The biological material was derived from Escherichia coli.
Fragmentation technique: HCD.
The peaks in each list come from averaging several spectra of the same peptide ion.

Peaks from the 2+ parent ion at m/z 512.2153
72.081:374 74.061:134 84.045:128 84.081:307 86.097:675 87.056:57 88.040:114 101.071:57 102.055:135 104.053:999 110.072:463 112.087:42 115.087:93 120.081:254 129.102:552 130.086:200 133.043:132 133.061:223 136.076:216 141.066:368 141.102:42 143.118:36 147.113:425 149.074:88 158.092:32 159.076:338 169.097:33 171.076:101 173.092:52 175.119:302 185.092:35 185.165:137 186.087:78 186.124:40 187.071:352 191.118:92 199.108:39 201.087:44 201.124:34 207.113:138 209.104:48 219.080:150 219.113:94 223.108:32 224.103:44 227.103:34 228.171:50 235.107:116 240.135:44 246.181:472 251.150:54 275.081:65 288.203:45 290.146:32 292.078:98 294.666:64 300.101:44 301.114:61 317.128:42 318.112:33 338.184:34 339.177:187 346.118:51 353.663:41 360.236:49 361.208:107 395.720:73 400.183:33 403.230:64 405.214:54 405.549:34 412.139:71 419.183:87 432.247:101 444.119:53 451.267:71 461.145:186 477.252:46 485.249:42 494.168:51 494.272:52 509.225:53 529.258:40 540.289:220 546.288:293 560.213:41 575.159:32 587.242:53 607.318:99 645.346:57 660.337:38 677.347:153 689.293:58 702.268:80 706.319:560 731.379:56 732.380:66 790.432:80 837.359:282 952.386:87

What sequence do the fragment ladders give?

In neutral form, the 2+ precursor at m/z 512.2153 has a mass of 1022.416 Da.

The y ladder begins at 19.018 (water plus a proton) and is read from the C-terminus:
y1 147.113: +128.095 = K
y2 246.181: +99.068 = V
y3 361.208: +115.027 = D
y4 432.247: +71.039 = A
y5 546.288: +114.041 = N
y(n) 706.319: +160.031 = a gap that could be C + G
y(n) 837.359: +131.040 = M
y(n) 952.386: +115.027 = D
Taking the last y ion from MH+ leaves 71.04 = A

b ions read from the N-terminal end; the starting point is a proton (1.007):
b(n) 187.071: +186.064 = a gap that could be W, or A + D, or E + G
b(n) 318.112: +131.041 = M

From these steps alone: ADM{160.031}NADVK.

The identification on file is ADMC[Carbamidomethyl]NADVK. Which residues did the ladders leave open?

C[Carbamidomethyl] weighs 160.031, for the gap of 160.031.
Whole peptide: calculated 1022.416 Da, measured 1022.416.

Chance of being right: 0.99
Peak assignments: 147.113 y1; 246.181 y2; 361.208 y3; 432.247 y4; 546.288 y5; 706.319 y6; 353.663 y6^2; 837.359 y7; 419.183 y7^2; 952.386 y8; 187.071 b2; 318.112 b3; 129.102 y1-H2O; 130.086 y1-NH3; 228.171 y2-H2O; 529.258 y5-NH3; 689.293 y6-NH3; 300.101 b3-H2O; 575.159 b5-NH3; 159.076 a2; 301.114 int NAD; 346.118 int C[Carbamidomethyl]NA; 400.183 int NADV; 461.145 int C[Carbamidomethyl]NAD; 72.081 imm(V); 84.081 imm(K-NH3); 87.056 imm(N); 88.040 imm(D); 104.053 imm(M); 133.043 imm(C(cam))